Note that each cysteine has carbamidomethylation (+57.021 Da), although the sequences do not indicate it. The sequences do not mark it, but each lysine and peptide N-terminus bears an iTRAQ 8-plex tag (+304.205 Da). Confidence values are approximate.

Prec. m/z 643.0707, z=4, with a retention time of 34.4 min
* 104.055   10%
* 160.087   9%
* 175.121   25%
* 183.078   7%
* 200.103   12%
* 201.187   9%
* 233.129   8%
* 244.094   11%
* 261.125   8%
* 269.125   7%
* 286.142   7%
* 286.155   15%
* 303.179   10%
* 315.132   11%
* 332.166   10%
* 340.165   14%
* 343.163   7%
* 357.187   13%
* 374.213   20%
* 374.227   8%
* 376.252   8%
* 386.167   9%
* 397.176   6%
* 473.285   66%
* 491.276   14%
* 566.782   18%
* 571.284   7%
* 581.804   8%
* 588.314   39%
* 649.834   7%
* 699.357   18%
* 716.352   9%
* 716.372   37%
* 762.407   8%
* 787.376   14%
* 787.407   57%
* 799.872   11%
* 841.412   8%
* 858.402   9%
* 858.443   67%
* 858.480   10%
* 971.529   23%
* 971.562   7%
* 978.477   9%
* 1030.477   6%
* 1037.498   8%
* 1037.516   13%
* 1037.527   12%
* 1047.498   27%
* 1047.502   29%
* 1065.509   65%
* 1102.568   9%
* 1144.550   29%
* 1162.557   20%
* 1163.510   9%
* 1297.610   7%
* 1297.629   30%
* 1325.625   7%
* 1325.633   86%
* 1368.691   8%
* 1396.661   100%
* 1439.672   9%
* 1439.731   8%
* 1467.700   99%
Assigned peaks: 175.121 y1 | 303.179 y2 | 374.213 y3 | 473.285 y4 | 588.314 y5 | 716.372 y6 | 787.407 y7 | 858.443 y8 | 971.529 y9 | 1102.568 y10 | 376.252 b1 | 491.276 b2 | 762.407 b4 | 978.477 b6 | 1065.509 b7 | 1162.557 b8 | 1325.625 b9 | 1396.661 b10 | 1467.700 b11 | 799.872 b12^2 | 286.155 y2-NH3 | 357.187 y3-NH3 | 571.284 y5-NH3 | 286.142 y5-NH3^2 | 841.412 y8-NH3 | 1047.502 b7-H2O | 1144.550 b8-H2O | 1037.516 a7 | 1297.629 a9 | 200.103 internal AQ | 233.129 internal PY-CO | 244.094 internal QD | 261.125 internal PY | 315.132 internal AQD | 343.163 internal QDV | 386.167 internal AAQD | 104.055 imm M
First choice: ADRDESSPYAAMLAAQDVAQR (near certain)
Modified residues: only the fixed ones | Monoisotopic mass: 2568.2545 Da | Error: -0.3 ppm | Matched intensity: 73% | Cleavages seen: 18 of 20 | Source protein: Small ribosomal subunit protein uS11 (Rps14, P62264) | Protein's organism: Mus musculus | Measured neutral mass: 2568.254 Da | Stretches of unproven order: R3-D4, E5-S6

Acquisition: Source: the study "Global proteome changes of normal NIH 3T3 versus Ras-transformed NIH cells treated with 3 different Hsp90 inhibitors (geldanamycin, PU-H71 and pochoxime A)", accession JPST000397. The sample was sourced from Mus musculus. Sample conditions: material: cultured fibroblast cells; time: 24 h treatment; medium: DMEM with 10% fetal bovine serum; mixed in run: normal NIH-3T3 and Ras-transformed NIH-3T3 cells treated with vehicle (DMSO), geldanamycin, PU-H71 or pochoxime A. Enzyme: trypsin. Recorded on TripleTOF 5600.